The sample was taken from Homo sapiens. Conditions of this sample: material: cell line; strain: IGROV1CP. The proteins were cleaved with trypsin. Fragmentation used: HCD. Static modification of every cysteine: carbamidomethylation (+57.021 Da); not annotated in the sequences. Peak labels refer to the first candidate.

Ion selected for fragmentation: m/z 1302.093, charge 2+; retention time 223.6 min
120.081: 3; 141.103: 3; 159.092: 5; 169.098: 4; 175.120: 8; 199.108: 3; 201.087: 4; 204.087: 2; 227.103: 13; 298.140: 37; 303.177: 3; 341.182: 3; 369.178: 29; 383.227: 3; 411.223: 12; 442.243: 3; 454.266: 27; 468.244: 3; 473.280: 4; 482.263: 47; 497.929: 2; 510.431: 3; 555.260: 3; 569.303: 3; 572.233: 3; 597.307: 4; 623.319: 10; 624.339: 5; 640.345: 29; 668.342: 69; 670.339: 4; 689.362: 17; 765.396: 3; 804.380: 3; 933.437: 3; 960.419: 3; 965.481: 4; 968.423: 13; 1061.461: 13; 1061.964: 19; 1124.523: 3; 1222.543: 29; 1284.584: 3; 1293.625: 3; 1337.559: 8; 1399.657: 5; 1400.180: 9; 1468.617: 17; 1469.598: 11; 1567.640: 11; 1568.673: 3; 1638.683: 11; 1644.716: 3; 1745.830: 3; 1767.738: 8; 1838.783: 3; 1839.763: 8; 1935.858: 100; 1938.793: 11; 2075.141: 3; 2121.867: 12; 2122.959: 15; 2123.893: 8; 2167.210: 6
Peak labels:
ion	m/z
y1 +R	175.120
y2 +Q	303.177
y4 +AV	473.280
y6 +SE	689.362
y7 +D	804.380
y8 +E	933.437
y11 +GTM	1222.543
y12 +D	1337.559
y13 +M	1468.617
y15 +AV	1638.683
y16 +E	1767.738
y17 +A	1838.783
y18 +P	1935.858
y18^2+	968.423
y19^2+ +W	1061.461
b2 +AP	169.098
b3 +E	298.140
b4 +A	369.178
b5 +L	482.263
b6 +W	668.342
b7 +P	765.396
b9 +AE	965.481
a2	141.103
a4	341.182
a5	454.266
a6	640.345
internal PE-28	199.108
internal EA	201.087
internal PE	227.103
internal PEAL	411.223
internal PAEAV	468.244
internal PEALW	597.307
immonium W	159.092
y19^2+ M+1	1061.964
What it could be:
1. APEALWPAEAVMDGTMEDSEAVQR: 99%
Molecular formula: C110H171N29O40S2 | Calculated monoisotopic mass: 2602.1680 Da | Share of listed intensity explained: 77% | Bonds covered: 17 of 23 | Protein match: Ankyrin repeat domain-containing protein 2 (ANKRD2, Q9GZV1) | Position in protein: 17-40 | Observed mass: 2602.171 Da